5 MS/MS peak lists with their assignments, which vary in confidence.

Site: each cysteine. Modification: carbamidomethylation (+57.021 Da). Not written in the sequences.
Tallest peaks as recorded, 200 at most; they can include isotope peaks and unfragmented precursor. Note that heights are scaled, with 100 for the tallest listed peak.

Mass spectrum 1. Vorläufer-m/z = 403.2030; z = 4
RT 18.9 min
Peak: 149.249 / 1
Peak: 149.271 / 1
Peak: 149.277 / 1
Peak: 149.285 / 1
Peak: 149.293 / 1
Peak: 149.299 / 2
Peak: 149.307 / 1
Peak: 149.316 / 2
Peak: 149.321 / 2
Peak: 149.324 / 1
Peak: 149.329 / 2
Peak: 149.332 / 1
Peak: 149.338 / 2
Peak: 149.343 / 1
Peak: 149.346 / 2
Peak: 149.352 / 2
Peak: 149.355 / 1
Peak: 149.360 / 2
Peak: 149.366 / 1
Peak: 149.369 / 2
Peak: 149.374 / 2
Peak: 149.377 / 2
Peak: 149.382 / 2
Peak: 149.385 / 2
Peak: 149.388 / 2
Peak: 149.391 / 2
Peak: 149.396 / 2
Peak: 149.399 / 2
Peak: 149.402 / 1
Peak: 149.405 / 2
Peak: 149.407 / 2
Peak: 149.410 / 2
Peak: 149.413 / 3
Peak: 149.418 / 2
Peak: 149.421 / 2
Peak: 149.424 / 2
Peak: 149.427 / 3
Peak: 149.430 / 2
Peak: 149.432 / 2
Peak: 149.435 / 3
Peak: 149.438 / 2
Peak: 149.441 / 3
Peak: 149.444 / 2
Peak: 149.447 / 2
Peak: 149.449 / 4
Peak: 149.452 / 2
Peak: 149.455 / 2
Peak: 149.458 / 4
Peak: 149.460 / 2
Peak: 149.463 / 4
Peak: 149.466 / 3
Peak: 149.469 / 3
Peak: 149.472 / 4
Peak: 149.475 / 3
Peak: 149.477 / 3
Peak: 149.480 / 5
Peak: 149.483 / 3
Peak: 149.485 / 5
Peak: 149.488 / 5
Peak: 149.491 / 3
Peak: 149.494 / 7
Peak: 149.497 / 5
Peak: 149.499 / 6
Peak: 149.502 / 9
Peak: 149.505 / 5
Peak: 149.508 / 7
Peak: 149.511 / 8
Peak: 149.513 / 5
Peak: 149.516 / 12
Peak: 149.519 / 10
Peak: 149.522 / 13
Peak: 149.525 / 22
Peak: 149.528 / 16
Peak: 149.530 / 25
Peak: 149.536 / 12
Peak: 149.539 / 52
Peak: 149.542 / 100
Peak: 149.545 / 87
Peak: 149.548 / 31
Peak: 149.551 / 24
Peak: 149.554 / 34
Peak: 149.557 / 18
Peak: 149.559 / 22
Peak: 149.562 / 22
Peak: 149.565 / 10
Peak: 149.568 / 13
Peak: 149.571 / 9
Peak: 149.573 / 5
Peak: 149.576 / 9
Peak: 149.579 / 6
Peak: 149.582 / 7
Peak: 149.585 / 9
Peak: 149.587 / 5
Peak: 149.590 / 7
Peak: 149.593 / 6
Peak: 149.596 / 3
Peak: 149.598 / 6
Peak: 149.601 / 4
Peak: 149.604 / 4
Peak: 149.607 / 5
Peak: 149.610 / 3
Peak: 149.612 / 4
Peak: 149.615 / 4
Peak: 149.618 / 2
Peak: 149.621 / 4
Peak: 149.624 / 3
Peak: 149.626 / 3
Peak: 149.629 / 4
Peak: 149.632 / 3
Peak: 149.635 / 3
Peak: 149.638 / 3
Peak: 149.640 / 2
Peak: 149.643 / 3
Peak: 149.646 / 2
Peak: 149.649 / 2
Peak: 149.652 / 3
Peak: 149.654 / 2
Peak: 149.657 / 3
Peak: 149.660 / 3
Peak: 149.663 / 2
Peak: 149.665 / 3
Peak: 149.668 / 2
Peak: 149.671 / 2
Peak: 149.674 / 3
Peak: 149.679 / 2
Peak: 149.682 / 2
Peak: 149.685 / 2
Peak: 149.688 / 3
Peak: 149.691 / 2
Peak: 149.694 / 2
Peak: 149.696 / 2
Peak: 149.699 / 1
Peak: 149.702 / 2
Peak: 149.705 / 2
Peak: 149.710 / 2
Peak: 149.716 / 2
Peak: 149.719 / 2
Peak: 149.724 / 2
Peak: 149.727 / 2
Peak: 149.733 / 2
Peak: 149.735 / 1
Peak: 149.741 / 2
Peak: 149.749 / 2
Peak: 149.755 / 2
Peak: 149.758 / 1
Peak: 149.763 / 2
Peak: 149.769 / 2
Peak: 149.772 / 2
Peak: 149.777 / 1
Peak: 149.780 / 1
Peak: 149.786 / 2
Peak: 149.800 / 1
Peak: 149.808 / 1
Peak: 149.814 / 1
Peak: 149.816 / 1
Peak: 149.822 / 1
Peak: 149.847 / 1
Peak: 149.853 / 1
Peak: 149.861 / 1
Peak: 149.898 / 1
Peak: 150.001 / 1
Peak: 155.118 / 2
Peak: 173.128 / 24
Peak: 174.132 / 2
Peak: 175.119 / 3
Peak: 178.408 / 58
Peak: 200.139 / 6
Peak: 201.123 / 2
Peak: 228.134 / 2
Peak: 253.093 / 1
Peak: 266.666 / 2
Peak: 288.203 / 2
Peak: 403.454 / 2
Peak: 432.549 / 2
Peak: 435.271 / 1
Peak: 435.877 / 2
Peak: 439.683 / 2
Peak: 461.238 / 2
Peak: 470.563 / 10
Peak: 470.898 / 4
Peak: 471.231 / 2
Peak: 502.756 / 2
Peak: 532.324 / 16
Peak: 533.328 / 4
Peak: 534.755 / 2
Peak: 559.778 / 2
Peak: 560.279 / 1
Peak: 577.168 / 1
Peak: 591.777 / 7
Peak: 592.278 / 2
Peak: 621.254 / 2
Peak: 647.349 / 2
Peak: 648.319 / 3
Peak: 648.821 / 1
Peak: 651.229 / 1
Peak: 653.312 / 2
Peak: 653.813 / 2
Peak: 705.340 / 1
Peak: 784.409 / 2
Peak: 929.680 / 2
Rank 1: SLNINM[Oxidation]HHDPFLR
Certainty: 85%
Alternatives: none close
Peak annotations: y1 +R = 175.119; y2 +L = 288.203; y3 +F = 435.271; y4 +P = 532.324; y4^2 = 266.666; y5 +D = 647.349; y6 +H = 784.409; y7^2 +H = 461.238; y8^2 +M[Oxidation] = 534.755; y9^2 +N = 591.777; y10^2 +I = 648.319; y10^3 = 432.549; y11^2 +N = 705.340; y11^3 = 470.563; b2 +SL = 201.123; y8-CH4SO^2 = 502.756; y9-CH4SO^2 = 559.778; a2 = 173.128; a2 13C = 174.132; y11^3 13C = 470.898; y11^3 13C2 = 471.231; y4 13C = 533.328; y9-CH4SO^2 13C = 560.279; y9^2 13C = 592.278; y10^2 13C = 648.821

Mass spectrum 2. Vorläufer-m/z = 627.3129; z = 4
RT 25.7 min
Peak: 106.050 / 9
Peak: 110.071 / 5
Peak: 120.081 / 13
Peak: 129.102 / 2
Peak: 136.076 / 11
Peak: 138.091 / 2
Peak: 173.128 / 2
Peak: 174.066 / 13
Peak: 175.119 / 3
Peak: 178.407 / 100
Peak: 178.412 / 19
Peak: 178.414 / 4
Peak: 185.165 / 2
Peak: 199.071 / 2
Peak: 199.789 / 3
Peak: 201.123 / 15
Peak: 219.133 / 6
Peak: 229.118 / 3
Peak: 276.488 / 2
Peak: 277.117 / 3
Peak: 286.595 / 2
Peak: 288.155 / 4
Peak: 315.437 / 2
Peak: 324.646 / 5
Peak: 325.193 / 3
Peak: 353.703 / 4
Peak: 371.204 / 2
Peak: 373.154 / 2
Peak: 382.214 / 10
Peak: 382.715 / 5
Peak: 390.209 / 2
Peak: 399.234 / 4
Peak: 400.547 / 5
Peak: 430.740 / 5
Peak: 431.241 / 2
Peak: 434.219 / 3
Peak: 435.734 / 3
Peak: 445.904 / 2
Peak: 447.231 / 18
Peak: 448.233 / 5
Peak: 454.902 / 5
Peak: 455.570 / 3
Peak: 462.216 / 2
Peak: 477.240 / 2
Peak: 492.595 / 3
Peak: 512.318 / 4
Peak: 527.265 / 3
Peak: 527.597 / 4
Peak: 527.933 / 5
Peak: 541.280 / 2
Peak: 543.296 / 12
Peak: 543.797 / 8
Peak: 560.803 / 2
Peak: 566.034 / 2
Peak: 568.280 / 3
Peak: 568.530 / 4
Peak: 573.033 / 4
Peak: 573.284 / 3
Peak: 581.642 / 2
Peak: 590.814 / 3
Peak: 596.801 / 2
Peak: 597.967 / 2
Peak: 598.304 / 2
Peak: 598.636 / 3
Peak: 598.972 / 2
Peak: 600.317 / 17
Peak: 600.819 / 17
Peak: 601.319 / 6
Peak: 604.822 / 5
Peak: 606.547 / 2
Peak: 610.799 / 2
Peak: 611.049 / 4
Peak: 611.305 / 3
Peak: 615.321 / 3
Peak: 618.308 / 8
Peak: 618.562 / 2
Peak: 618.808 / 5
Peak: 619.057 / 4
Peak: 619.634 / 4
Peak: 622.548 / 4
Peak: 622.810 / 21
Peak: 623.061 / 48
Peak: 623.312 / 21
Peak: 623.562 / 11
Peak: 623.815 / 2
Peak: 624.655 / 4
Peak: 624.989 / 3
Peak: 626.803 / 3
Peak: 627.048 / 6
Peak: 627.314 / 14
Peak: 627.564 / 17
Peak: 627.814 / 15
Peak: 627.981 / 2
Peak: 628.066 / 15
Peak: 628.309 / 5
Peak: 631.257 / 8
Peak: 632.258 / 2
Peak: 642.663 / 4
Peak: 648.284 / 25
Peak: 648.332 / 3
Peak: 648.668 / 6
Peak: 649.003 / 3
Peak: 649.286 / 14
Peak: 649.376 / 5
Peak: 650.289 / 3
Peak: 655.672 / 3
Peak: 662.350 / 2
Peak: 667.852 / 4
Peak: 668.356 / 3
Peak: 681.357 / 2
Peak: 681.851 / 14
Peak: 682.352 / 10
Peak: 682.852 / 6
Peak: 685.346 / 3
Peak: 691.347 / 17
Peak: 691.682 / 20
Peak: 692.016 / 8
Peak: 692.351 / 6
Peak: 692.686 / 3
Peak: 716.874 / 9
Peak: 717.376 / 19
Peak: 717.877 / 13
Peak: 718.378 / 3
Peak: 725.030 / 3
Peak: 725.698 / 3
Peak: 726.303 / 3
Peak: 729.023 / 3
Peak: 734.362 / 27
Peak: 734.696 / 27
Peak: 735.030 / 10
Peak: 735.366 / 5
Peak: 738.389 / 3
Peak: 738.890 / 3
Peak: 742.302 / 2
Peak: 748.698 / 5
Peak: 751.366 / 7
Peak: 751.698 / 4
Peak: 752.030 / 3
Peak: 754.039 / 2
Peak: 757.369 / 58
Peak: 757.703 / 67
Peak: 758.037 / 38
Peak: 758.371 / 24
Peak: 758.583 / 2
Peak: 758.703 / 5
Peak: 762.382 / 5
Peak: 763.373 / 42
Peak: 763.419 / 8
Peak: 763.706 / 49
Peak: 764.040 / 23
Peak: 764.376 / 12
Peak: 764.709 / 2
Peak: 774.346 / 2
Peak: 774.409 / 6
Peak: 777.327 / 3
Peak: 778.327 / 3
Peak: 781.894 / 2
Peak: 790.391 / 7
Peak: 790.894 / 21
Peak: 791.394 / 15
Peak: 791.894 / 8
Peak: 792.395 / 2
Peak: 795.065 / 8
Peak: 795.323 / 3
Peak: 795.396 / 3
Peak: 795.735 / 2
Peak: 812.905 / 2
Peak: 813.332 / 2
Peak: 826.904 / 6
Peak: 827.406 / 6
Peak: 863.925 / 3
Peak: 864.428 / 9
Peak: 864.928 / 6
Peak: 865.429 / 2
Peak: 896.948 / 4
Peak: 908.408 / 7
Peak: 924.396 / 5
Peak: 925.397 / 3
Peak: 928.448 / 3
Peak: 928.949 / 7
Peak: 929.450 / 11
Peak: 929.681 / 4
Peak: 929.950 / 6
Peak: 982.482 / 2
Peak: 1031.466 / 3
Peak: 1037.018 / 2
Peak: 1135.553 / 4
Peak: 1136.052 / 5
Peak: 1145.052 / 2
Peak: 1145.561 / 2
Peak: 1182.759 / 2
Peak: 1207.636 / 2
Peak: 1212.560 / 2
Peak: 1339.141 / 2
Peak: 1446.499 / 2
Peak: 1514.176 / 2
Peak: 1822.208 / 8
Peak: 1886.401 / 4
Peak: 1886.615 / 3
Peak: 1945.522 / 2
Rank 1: RLEIHGGPPQNYIASHTAEESLS
Certainty: 99%
Alternatives: none close
Peak annotations: y1 +S = 106.050; y2 +L = 219.133; y10 = 1031.466; b3 +RLE = 399.234; b4 +I = 512.318; b5 +H = 649.376; b5^2 = 325.193; b6^2 +G = 353.703; b7 +G = 763.419; b7^2 = 382.214; b8^2 +P = 430.740; b10^2 +PQ = 543.296; b11^2 +N = 600.317; b11^3 = 400.547; b12^2 +Y = 681.851; b12^3 = 454.902; b13^2 +I = 738.389; b13^3 = 492.595; b17^3 = 624.655; b18^3 +A = 648.332; b19^3 +E = 691.347; b20^3 +E = 734.362; b21^3 +S = 763.373; y2-H2O = 201.123; y3-H2O = 288.155; b21-H2O^2 = 1135.553; precursor-H2O^4 = 622.810; precursor-NH3^4 = 623.061; precursor^4 = 627.314; immonium H = 110.071; immonium Y = 136.076; b7^2 13C = 382.715; b8^2 13C = 431.241; b10^2 13C = 543.797; b11^2 13C = 600.819; b11^2 13C2 = 601.319; precursor-NH3^4 13C = 623.312; precursor-NH3^4 13C2 = 623.562; precursor-NH3^4 13C3 = 623.815; b17^3 13C = 624.989; precursor^4 13C = 627.564; precursor^4 13C2 = 627.814; precursor^4 13C3 = 628.066; b18^3 13C = 648.668; b18^3 13C2 = 649.003; b12^2 13C = 682.352; b12^2 13C2 = 682.852; b19^3 13C = 691.682; b19^3 13C2 = 692.016; b19^3 13C3 = 692.351; b20^3 13C = 734.696; b20^3 13C2 = 735.030; b20^3 13C3 = 735.366; b13^2 13C = 738.890; b21^3 13C = 763.706; b21^3 13C2 = 764.040; b21^3 13C3 = 764.376; b21-H2O^2 13C = 1136.052

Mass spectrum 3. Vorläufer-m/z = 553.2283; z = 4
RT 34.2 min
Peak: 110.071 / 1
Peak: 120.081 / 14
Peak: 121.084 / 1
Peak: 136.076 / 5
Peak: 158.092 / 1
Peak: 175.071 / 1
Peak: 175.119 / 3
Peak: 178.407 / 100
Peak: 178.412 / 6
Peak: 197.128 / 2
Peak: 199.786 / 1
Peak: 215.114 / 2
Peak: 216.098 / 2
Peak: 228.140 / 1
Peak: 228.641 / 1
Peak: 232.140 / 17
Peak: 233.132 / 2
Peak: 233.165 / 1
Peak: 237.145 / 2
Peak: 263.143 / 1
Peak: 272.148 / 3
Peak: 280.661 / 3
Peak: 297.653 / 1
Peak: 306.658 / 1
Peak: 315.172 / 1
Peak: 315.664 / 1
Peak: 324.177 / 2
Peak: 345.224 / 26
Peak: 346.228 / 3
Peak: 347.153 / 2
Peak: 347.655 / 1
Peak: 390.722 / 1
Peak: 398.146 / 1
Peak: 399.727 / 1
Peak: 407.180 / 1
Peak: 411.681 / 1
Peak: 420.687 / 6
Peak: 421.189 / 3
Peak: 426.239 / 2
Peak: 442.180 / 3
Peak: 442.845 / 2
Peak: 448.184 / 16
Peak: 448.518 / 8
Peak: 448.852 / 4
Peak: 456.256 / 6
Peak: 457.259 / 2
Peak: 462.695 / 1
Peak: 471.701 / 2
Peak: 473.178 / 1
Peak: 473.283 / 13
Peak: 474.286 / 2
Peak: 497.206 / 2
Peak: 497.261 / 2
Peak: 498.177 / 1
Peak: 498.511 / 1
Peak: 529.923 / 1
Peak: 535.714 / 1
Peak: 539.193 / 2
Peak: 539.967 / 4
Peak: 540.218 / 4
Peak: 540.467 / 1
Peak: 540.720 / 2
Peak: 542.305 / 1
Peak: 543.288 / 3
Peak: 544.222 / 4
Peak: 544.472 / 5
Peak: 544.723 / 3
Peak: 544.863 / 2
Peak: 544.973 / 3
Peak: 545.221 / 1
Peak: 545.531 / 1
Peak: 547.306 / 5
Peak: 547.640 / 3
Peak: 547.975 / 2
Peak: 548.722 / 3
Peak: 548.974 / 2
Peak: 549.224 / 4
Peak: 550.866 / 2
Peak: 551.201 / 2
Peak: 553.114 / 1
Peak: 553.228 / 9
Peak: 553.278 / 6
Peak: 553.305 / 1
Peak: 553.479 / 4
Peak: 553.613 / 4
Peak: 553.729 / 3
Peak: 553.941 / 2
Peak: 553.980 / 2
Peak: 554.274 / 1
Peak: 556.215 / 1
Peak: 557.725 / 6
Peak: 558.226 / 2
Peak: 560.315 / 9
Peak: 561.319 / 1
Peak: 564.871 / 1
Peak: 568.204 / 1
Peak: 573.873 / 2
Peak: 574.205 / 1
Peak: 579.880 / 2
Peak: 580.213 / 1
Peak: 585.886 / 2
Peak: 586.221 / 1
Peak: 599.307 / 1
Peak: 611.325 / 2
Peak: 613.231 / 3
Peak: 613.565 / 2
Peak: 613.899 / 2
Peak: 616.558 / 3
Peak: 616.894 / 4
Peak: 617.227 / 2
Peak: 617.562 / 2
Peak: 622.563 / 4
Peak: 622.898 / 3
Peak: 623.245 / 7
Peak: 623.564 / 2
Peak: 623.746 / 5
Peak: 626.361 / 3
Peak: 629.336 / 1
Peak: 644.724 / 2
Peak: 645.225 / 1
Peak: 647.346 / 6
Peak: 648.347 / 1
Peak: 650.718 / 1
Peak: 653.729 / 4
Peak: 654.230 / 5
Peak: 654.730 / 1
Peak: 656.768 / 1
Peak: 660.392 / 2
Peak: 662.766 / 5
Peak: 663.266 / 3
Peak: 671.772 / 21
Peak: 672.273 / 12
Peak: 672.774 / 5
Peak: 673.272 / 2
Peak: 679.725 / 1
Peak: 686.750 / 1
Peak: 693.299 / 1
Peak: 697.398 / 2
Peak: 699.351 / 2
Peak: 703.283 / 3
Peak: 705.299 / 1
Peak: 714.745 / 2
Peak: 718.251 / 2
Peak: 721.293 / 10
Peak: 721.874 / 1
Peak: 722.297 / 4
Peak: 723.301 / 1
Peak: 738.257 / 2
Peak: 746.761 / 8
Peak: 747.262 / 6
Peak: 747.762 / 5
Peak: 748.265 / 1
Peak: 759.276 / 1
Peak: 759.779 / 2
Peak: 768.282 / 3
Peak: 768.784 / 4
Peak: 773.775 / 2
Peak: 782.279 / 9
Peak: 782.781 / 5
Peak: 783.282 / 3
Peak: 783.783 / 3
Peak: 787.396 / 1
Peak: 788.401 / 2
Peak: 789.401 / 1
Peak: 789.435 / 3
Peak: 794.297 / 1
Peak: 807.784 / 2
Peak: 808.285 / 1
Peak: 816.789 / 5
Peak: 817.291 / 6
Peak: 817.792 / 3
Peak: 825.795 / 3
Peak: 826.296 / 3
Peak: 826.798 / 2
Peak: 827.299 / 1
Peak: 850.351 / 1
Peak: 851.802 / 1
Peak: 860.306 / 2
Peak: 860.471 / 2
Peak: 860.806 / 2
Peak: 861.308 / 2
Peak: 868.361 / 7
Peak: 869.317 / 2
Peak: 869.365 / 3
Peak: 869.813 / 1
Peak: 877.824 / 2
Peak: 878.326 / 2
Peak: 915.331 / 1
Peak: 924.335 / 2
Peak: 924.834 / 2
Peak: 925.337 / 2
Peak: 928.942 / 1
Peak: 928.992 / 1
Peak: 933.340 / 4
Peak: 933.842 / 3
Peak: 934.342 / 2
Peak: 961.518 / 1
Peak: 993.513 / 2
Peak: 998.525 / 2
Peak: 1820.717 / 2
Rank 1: YDHGTFFPMGDEGASSQIGR with a calcium ion in place of two protons (+37.947 Da); the site is not settled
Certainty: 90%
Alternatives: none close
Peak annotations: y1 +R = 175.119; y2 +G = 232.140; y3 +I = 345.224; y4 +Q = 473.283; y4^2 = 237.145; y5 +S = 560.315; y5^2 = 280.661; y6 +S = 647.346; y6^2 = 324.177; y9^2 +E[Cation:Ca]GA = 471.701; y11^2 +GD = 557.725; y12^2 +M = 623.245; y13^2 +P = 671.772; b4 = 473.178; b6 +TF = 721.293; b7 +F = 868.361; b12^2 = 718.251; b13^2 +G = 746.761; b14^2 +A = 782.279; b15^2 +S = 825.795; b16^2 +S = 869.317; b17^2 +Q = 933.340; y1-NH3 = 158.092; y2-NH3 = 215.114; y4-NH3 = 456.256; y5-H2O = 542.305; y5-NH3 = 543.288; y5-NH3^2 = 272.148; y6-H2O = 629.336; y6-H2O^2 = 315.172; y6-NH3^2 = 315.664; y9-H2O^2 = 462.695; y13-H2O^2 = 662.766; b3-H2O = 398.146; b5-H2O = 556.215; b6-H2O = 703.283; b7-H2O = 850.351; b15-H2O^2 = 816.789; b16-H2O^2 = 860.306; b17-H2O^2 = 924.335; a6 = 693.299; precursor-NH3^4 = 548.974; precursor^4 = 553.228; internal-SS = 175.071; internal-SQ = 216.098; immonium H = 110.071; immonium F = 120.081; immonium Y = 136.076; immonium F 13C = 121.084; y3 13C = 346.228; y4-NH3 13C = 457.259; y4 13C = 474.286; precursor-NH3^4 13C = 549.224; precursor^4 13C = 553.479; precursor^4 13C2 = 553.729; precursor^4 13C3 = 553.980; y11^2 13C = 558.226; y5 13C = 561.319; y12^2 13C = 623.746; y6 13C = 648.347; y13-H2O^2 13C = 663.266; y13^2 13C = 672.273; y13^2 13C2 = 672.774; y13^2 13C3 = 673.272; b6 13C = 722.297; b6 13C2 = 723.301; b13^2 13C = 747.262; b13^2 13C2 = 747.762; b13^2 13C3 = 748.265; b14^2 13C = 782.781; b14^2 13C2 = 783.282; b14^2 13C3 = 783.783; b15-H2O^2 13C = 817.291; b15-H2O^2 13C2 = 817.792; b15^2 13C = 826.296; b15^2 13C2 = 826.798; b15^2 13C3 = 827.299; b16-H2O^2 13C = 860.806; b16-H2O^2 13C2 = 861.308; b7 13C = 869.365; b16^2 13C = 869.813; b17-H2O^2 13C = 924.834; b17-H2O^2 13C2 = 925.337; b17^2 13C = 933.842; b17^2 13C2 = 934.342

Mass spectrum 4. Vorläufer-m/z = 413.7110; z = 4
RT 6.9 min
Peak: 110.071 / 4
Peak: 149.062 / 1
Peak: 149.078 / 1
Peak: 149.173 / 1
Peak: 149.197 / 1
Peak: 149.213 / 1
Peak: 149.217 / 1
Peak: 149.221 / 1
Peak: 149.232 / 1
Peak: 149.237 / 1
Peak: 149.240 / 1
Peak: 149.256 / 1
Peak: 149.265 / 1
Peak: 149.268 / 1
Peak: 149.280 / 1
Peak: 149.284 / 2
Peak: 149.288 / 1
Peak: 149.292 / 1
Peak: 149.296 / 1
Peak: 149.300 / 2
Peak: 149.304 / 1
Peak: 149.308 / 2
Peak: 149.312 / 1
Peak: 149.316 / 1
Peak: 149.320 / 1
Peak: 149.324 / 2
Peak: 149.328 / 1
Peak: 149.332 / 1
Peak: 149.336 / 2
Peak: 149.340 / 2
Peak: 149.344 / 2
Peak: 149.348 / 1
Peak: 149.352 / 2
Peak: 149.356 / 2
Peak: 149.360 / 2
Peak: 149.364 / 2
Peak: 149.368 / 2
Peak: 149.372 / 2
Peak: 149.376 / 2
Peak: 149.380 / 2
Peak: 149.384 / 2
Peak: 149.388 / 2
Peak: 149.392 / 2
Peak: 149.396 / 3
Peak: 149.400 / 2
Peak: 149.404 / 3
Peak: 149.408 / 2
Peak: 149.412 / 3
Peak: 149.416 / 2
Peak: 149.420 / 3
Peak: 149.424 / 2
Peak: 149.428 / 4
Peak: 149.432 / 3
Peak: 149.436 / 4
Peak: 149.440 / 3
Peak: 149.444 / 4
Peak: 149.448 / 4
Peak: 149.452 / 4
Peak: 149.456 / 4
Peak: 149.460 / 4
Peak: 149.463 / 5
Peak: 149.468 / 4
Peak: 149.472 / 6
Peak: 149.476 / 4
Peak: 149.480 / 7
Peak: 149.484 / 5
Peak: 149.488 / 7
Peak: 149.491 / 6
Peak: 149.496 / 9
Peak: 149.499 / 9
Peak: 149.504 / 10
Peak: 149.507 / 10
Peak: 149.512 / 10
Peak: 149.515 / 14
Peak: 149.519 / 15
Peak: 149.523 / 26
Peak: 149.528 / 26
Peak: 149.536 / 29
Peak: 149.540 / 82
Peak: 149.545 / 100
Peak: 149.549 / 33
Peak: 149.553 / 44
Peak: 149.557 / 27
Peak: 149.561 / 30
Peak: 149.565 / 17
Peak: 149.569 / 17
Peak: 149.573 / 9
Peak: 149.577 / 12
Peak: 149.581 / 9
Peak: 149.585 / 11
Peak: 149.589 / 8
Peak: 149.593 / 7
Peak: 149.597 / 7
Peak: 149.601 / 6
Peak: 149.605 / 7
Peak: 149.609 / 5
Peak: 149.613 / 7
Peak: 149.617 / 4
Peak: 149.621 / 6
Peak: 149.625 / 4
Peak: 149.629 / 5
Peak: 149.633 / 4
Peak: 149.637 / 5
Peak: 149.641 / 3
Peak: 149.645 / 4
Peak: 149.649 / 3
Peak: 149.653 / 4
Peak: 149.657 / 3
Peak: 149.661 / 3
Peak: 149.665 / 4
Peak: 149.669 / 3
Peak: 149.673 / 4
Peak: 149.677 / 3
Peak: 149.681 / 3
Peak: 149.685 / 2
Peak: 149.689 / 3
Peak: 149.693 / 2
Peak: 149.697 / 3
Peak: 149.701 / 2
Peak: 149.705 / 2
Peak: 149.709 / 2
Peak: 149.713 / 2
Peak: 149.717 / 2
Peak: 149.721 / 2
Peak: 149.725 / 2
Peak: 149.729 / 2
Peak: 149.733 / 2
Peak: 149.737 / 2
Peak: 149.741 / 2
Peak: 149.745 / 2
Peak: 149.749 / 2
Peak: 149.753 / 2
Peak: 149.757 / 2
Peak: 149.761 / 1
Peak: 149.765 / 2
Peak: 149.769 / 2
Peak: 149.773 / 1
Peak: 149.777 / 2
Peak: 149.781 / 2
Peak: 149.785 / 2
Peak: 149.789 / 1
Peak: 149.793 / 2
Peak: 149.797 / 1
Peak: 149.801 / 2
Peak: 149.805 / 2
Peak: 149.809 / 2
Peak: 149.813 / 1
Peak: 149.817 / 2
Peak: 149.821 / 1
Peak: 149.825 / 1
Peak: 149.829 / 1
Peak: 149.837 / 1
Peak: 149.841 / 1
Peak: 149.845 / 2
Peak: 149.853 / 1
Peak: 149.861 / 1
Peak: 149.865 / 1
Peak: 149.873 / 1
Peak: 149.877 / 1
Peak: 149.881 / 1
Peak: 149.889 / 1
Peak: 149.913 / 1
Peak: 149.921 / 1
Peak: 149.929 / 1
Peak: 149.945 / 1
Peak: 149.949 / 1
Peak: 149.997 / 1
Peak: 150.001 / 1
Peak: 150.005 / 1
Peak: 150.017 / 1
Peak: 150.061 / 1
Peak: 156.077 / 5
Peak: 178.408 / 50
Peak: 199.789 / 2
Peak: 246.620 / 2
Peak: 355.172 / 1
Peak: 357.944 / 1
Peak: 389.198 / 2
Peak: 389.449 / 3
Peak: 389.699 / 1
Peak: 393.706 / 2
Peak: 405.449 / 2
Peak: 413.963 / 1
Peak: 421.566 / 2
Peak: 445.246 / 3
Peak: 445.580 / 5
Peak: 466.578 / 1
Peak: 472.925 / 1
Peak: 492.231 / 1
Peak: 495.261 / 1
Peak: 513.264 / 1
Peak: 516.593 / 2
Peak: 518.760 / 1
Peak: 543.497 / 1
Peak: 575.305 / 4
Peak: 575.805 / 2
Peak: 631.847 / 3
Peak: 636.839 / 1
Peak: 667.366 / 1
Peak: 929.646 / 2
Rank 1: none found

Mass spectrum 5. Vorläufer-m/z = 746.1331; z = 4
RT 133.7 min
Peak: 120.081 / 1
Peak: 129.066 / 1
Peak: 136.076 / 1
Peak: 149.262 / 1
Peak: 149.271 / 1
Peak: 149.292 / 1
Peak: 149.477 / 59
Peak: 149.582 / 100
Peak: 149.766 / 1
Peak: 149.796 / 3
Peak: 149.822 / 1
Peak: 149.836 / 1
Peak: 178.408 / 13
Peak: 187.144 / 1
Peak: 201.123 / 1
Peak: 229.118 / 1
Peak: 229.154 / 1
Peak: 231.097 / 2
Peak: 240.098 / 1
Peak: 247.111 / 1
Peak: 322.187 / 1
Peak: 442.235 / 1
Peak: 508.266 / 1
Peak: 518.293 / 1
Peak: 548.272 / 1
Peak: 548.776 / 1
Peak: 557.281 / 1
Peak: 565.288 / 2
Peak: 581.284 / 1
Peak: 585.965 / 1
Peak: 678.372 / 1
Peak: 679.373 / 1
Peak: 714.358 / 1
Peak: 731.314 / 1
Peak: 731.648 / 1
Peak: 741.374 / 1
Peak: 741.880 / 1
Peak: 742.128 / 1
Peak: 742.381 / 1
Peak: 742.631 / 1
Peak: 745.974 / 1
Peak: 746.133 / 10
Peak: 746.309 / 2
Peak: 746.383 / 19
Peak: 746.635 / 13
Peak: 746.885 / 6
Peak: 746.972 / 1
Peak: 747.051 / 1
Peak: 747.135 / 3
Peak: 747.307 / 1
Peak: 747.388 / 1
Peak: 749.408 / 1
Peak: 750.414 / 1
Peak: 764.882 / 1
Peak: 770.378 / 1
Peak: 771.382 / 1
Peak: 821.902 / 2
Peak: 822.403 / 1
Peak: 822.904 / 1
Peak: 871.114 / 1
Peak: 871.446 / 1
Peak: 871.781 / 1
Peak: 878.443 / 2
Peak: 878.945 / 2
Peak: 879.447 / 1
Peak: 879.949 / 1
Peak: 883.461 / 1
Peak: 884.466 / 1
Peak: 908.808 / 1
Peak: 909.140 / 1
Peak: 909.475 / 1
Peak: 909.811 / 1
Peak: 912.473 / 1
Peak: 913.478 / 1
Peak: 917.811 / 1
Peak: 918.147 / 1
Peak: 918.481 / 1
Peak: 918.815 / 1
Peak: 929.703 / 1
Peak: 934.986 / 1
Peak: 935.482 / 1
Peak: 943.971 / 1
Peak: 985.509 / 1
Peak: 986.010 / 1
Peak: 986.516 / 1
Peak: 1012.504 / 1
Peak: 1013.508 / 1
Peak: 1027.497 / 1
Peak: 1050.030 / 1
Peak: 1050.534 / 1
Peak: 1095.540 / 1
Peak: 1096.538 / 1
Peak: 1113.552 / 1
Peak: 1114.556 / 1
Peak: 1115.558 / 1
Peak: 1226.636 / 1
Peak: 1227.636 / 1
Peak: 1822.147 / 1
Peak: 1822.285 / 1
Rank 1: YVSSVLSFQEISSVQTSTQLFNGMTVK via the M+1 peak
Certainty: 30%
Alternatives: none close
Peak annotations: y18^2 = 985.509; b8 = 883.461; y2-NH3 = 229.154; y17-NH3^2 = 912.473; precursor-H2O^4 = 741.374; immonium F = 120.081; immonium Y = 136.076; b8 13C = 884.466; y18^2 13C = 986.010; y18^2 13C2 = 986.516

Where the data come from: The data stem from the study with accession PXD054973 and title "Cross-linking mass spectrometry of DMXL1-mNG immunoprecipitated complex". The sample originates from Homo sapiens. Sample conditions: strain: U2OS; material: cells; genotype: DMXL1-mNeonGreen tagged; extract: anti-mNeonGreen immunoprecipitate, DSSO cross-linked peptides. The digestion used trypsin. The spectra come from Orbitrap Fusion Lumos, and fragmentation was by HCD.